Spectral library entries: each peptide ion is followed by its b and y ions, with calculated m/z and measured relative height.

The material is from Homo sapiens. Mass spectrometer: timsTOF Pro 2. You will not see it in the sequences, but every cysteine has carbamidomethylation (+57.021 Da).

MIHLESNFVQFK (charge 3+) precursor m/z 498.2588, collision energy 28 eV
	[294.181, 100] <y2>
	[495.275, 89] <b4>
	[521.308, 84] <y4>
	[668.377, 78] <y5>
	[422.240, 77] <y3>
	[624.317, 74] <b5>
	[382.191, 58] <b3>
	[825.392, 29] <b7>
	[711.349, 19] <b6>

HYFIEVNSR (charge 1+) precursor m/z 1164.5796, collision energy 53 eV
	[301.130, 100] <b2>
	[475.262, 88] <y4>
	[789.393, 47] <b6>
	[690.325, 46] <b5>
	[376.194, 33] <y3>
	[864.457, 26] <y7>

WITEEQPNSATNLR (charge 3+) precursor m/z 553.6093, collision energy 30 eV
	[503.294, 100] <y4>
	[402.246, 49] <y3>
	[872.458, 43] <y8>
	[661.363, 31] <y6>
	[775.406, 29] <y7>
	[680.329, 28] <y12 2+>
	[574.331, 28] <y5>
	[436.733, 4] <y8 2+>

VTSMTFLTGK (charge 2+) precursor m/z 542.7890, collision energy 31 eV
	[884.455, 100] <y8>
	[666.382, 62] <y6>
	[305.182, 42] <y3>
	[418.266, 30] <y4>
	[797.423, 28] <y7>
	[565.334, 27] <y5>
	[985.502, 25] <y9>
	[780.396, 6] <b7>

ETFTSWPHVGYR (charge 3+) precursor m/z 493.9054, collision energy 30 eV
	[728.384, 100] <y6>
	[364.696, 66] <y6 2+>
	[631.331, 51] <y5>
	[551.775, 49] <y9 2+>
	[395.204, 37] <y3>
	[316.169, 36] <y5 2+>
	[457.735, 29] <y7 2+>
	[494.272, 28] <y4>
	[501.251, 26] <y8 2+>
	[914.463, 20] <y7>
	[1001.495, 17] <y8>
	[625.309, 16] <y10 2+>
	[479.214, 11] <b4>

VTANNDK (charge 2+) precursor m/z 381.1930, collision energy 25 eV
	[662.310, 100] <y6>
	[262.140, 91] <y2>
	[376.183, 56] <y3>
	[561.263, 40] <y5>
	[490.226, 32] <y4>

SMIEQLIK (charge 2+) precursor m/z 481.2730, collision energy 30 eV
	[743.466, 100] <y6>
	[630.382, 59] <y5>
	[219.080, 41] <b2>
	[373.281, 29] <y3>
	[332.164, 21] <b3>
	[501.340, 17] <y4>
	[874.507, 15] <y7>

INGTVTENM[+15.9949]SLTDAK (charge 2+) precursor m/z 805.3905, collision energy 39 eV
	[386.203, 100] <b4>
	[715.362, 98] <b7>
	[1125.509, 92] <y10>
	[218.150, 83] <y2>
	[895.419, 68] <y8>
	[634.341, 65] <y6>
	[1277.604, 62] <b12>
	[1463.668, 62] <b14>
	[485.272, 60] <b5>
	[781.376, 60] <y7>
	[434.225, 44] <y4>
	[1224.578, 43] <y11>
	[1024.462, 38] <y9>
	[1063.472, 35] <b10>
	[1382.647, 8] <y13>

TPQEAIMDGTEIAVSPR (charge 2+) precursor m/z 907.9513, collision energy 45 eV
	[640.330, 100] <b6>
	[529.309, 79] <y5>
	[327.166, 68] <b3>
	[456.209, 56] <b4>
	[886.398, 48] <b8>
	[771.436, 47] <y7>
	[929.505, 45] <y9>
	[1175.573, 45] <y11>
	[1288.657, 44] <y12>
	[359.204, 38] <y3>
	[458.272, 35] <y4>
	[1044.532, 35] <y10>
	[1286.593, 33] <b12>
	[527.246, 24] <b5>
	[1357.630, 14] <b13>

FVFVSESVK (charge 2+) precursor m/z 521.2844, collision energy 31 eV
	[795.425, 100] <y7>
	[247.144, 33] <b2>
	[394.213, 29] <b3>
	[549.288, 27] <y5>
	[333.213, 23] <y3>
	[648.356, 21] <y6>
	[894.493, 18] <y8>
	[462.256, 16] <y4>

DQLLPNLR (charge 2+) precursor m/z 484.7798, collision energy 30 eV
	[499.299, 100] <y4>
	[612.383, 44] <y5>
	[244.093, 28] <b2>
	[357.177, 27] <b3>
	[725.467, 24] <y6>
	[288.203, 19] <y2>
	[853.525, 9] <y7>

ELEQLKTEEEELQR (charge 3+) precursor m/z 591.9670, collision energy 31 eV
	[803.389, 100] <y6>
	[674.347, 83] <y5>
	[637.833, 83] <y10 2+>
	[766.384, 79] <y12 2+>
	[581.291, 76] <y9 2+>
	[701.862, 71] <y11 2+>
	[545.304, 69] <y4>
	[1161.575, 69] <y9>
	[416.262, 66] <y3>
	[243.134, 50] <b2>
	[500.235, 49] <b4>
	[932.432, 43] <y7>
	[303.178, 37] <y2>
	[842.462, 32] <b7>
	[1274.659, 30] <y10>
	[1033.480, 25] <y8>
	[971.504, 20] <b8>

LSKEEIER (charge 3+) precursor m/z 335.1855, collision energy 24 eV
	[675.331, 100] <y5>
	[417.246, 95] <y3>
	[445.733, 91] <y7 2+>
	[546.288, 70] <y4>
	[304.162, 65] <y2>

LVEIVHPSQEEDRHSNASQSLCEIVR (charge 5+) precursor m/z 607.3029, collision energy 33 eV
	[516.314, 100] <y4>
	[676.345, 64] <y5>
	[338.676, 62] <y5 2+>
	[789.429, 57] <y6>
	[1014.990, 47] <b18 2+>
	[876.461, 44] <y7>
	[387.271, 43] <y3>
	[546.279, 42] <y9 2+>
	[691.414, 39] <b6>
	[1079.020, 38] <b19 2+>
	[455.286, 35] <b4>
	[886.429, 33] <y15 2+>
	[631.325, 31] <b11 2+>
	[1015.471, 27] <y17 2+>
	[1004.519, 15] <y8>
	[342.202, 8] <b3>
	[554.355, 3] <b5>